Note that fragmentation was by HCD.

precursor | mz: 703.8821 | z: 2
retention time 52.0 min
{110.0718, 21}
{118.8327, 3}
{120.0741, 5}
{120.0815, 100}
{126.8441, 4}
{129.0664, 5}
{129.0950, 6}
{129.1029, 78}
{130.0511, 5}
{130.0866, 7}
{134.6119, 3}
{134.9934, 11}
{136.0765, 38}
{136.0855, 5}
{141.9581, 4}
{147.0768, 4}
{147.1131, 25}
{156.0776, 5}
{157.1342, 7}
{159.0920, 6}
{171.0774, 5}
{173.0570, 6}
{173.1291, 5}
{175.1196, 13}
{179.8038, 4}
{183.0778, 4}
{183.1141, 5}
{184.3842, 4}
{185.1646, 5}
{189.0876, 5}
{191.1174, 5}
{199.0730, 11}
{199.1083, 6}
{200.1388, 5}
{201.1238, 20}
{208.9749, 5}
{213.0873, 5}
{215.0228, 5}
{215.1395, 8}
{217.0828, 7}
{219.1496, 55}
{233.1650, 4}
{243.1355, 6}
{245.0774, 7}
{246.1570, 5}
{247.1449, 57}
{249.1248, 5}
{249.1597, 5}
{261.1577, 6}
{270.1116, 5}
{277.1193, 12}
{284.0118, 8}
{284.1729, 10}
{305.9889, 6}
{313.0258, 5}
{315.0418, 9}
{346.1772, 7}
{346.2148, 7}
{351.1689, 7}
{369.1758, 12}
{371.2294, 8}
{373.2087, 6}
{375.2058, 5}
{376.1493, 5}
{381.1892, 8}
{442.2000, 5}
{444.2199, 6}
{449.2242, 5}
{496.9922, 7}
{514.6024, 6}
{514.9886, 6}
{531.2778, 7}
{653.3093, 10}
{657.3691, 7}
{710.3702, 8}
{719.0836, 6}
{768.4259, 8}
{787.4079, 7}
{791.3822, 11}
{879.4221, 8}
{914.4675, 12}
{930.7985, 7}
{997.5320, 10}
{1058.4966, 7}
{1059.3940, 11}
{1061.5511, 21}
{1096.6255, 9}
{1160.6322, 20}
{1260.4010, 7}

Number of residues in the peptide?
A total of 11 residues.

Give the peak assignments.
147.1131 y1 +K; 284.1729 y2 +H; 657.3691 y5 +M[Oxidation]LL; 914.4675 y7 +QE; 1061.5511 y8 +F; 531.2778 y8²⁺; 1160.6322 y9 +V; 247.1449 b2 +FV; 346.2148 b3 +V; 129.1029 y1-H2O; 130.0866 y1-NH3; 449.2242 y7-NH3²⁺; 1096.6255 y9-CH4SO; 879.4221 b7-H2O; 219.1496 a2; 375.2058 internal VFQ; 110.0718 H immonium; 120.0815 F immonium

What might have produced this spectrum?
1. FVVFQEM[Oxidation]LLHK (99%)

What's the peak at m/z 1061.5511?
The peak at m/z 1061.5511 is assigned to y8, which represents the last 8 residues (FQEMLLHK), charge 1+.

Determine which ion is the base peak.
The ion F immonium accounts for m/z 120.0815: the immonium ion of phenylalanine.

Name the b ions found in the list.
b2 and b3.

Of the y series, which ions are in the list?
y1, y2, y5, y7, y8 and y9.